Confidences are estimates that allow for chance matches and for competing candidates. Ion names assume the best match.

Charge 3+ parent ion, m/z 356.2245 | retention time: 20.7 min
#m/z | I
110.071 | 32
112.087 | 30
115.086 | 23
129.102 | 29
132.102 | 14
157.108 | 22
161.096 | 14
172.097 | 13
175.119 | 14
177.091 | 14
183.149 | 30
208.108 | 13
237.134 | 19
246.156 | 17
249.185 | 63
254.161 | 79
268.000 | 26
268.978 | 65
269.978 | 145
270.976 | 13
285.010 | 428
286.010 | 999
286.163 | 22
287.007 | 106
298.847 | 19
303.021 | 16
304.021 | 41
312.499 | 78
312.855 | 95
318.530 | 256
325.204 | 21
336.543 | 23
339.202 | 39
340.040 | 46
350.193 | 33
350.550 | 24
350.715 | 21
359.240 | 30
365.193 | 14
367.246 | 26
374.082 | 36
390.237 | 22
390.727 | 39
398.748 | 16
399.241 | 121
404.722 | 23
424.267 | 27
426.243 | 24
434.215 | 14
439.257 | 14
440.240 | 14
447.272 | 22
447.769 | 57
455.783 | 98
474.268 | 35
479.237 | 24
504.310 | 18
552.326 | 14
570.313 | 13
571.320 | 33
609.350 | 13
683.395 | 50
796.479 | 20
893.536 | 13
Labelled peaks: y1 at 132.102 | y3 at 359.240 | y6++ at 350.715 | y8++ at 455.783 | b2 at 254.161 | b3 at 367.246 | b4 at 424.267 | b5 at 552.326 | b7++ at 390.237 | y6-NH3 at 683.395 | y7-NH3 at 796.479 | y8-NH3 at 893.536 | y8-NH3++ at 447.272 | b2-NH3 at 237.134 | b3-H2O++ at 175.119 | precursor-NH3+++ at 350.550 | imm R-NH3 at 112.087
Potential peptides:
* RPLGQRARL [0.90]
PTMs: none
Theoretical neutral mass: 1065.6519 Da
Precursor error: -0.3 ppm
Explained intensity: 14%
Protein match: Protein FAM78A (FAM78A, Q5JUQ0)
Protein positions: 223-231
Taxon: Homo sapiens
Neutral mass: 1065.652 Da
Residues the ladder does not order: none

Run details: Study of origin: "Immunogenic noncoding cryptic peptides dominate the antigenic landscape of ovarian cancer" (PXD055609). Sampled organism(s): Homo sapiens. The study asks whether HLA class I presents immunogenic cryptic peptides from noncoding genomic regions in ovarian cancer. HLA-I immunopeptidomics combined with RNA sequencing was applied to five metastatic ovarian tumors, and prioritized cryptic peptides were tested for stimulation of autologous CD8+ T cells. Recorded for this sample: clinical group: metastatic ovarian cancer; extract: HLA class I immunopeptidome. No protease step here; the peptides were measured undigested. Instrument used: Orbitrap Eclipse. Fragmentation used: HCD.